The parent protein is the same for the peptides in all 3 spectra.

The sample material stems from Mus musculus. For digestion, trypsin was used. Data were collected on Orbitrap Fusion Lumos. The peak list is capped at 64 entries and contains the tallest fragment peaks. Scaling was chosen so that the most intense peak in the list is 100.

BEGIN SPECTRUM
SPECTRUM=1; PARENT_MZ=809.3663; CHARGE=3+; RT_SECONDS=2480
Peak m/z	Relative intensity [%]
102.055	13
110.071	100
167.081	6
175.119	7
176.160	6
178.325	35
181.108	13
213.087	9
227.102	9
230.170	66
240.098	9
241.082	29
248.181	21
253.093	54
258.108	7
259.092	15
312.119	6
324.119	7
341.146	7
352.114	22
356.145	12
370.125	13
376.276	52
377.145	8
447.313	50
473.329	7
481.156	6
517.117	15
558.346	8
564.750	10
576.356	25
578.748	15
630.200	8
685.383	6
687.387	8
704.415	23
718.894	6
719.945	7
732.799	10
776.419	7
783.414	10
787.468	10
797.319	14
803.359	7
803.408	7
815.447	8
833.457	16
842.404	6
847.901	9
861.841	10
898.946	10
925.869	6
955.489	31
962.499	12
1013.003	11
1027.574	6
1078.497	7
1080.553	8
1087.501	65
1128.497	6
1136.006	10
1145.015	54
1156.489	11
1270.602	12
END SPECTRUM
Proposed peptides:
- HDC[Methylthio]DLLREQYEEEQESK[TMT6plex] 0.99
Explained peaks: 102.055 imm(E) | 110.071 imm(H) | 230.170 intact tag | 240.098 EQ-H2O internal | 241.082 EE-H2O internal | 253.093 b2 | 258.108 EQ internal | 259.092 EE internal | 376.276 y1 | 517.117 b4 | 578.748 b9++ | 630.200 b5 | 803.359 precursor-H2O+++ | 842.404 y11++ | 898.946 y12++ | 955.489 y13++ | 1013.003 y14++ | 1078.497 y15-H2O++ | 1087.501 y15++ | 1128.497 a9 | 1136.006 y16-H2O++ | 1145.015 y16++ | 1156.489 b9 | 1270.602 y8

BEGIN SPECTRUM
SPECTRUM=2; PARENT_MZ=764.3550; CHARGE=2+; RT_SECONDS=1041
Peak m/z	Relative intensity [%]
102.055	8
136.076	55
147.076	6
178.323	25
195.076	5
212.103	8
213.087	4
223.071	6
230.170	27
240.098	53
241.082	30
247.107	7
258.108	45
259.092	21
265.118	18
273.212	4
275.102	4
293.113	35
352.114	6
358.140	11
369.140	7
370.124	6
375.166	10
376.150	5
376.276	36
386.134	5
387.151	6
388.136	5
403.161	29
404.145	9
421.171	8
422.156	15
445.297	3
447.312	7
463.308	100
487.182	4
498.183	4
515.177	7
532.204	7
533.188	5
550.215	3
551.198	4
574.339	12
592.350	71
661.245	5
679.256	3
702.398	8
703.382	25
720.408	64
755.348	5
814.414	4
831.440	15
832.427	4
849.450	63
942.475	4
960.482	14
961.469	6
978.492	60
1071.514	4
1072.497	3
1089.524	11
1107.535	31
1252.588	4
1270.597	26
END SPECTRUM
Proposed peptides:
- EQYEEEQESK[TMT6plex] 0.99
Explained peaks: 102.055 a1 | 136.076 imm(Y) | 230.170 intact tag | 240.098 b2-H2O | 241.082 b2-NH3 | 258.108 b2 | 259.092 EE internal | 265.118 YE-CO internal | 275.102 YE-H2O internal | 293.113 YE internal | 369.140 EEQ-H2O internal | 370.124 EEE-H2O internal | 376.276 y1 | 387.151 EEQ internal | 388.136 EEE internal | 403.161 b3-H2O | 404.145 b3-NH3 | 421.171 b3 | 422.156 YEE internal | 445.297 y2-H2O | 463.308 y2 | 532.204 b4-H2O | 533.188 b4-NH3 | 550.215 b4 | 551.198 YEEE internal | 574.339 y3-H2O | 592.350 y3 | 661.245 b5-H2O | 679.256 b5 | 702.398 y4-H2O | 703.382 y4-NH3 | 720.408 y4 | 755.348 precursor-H2O++ | 831.440 y5-H2O | 832.427 y5-NH3 | 849.450 y5 | 960.482 y6-H2O | 961.469 y6-NH3 | 978.492 y6 | 1089.524 y7-H2O | 1107.535 y7 | 1252.588 y8-H2O | 1270.597 y8

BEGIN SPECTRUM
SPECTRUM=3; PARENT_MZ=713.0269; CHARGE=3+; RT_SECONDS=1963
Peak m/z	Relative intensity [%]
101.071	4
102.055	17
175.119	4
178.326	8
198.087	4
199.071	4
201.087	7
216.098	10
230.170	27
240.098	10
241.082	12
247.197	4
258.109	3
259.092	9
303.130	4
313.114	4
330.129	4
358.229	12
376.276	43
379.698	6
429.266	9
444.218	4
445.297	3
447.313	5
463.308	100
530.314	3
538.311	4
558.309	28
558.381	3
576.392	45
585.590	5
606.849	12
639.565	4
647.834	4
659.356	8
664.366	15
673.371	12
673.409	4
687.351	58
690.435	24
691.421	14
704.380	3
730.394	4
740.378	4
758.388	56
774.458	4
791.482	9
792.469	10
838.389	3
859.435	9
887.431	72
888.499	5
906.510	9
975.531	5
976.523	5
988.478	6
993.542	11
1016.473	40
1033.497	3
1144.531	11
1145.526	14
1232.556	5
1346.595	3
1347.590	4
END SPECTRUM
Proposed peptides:
- [TMT6plex]-QAEEAEEQSN[Deamidated]TNLSK[TMT6plex] 0.90
- [TMT6plex]-QAEEAEEQSNTN[Deamidated]LSK[TMT6plex] 0.05
Explained peaks (best match): 101.071 imm(Q) | 102.055 imm(E) | 198.087 QS-H2O internal | 201.087 AE internal | 216.098 QS internal | 230.170 intact tag | 240.098 EQ-H2O internal | 241.082 EE-H2O internal | 258.109 EQ internal | 259.092 EE internal | 330.129 AEE internal | 358.229 b1 | 376.276 y1 | 429.266 b2 | 445.297 y2-H2O | 463.308 y2 | 530.314 a3 | 558.309 b3 | 558.381 y3-H2O | 576.392 y3 | 659.356 a4 | 673.409 y4-NH3 | 687.351 b4 | 690.435 y4 | 730.394 a5 | 740.378 b5-H2O | 758.388 b5 | 774.458 y5-NH3 | 791.482 y5 | 859.435 a6 | 887.431 b6 | 888.499 y6-H2O | 906.510 y6 | 975.531 y7-H2O | 976.523 y7-NH3 | 988.478 a7 | 993.542 y7 | 1016.473 b7 | 1144.531 b8 | 1145.526 b8 13C | 1346.595 b10 | 1347.590 b10 13C

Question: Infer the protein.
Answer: Myosin-2 (Myh2, G3UW82).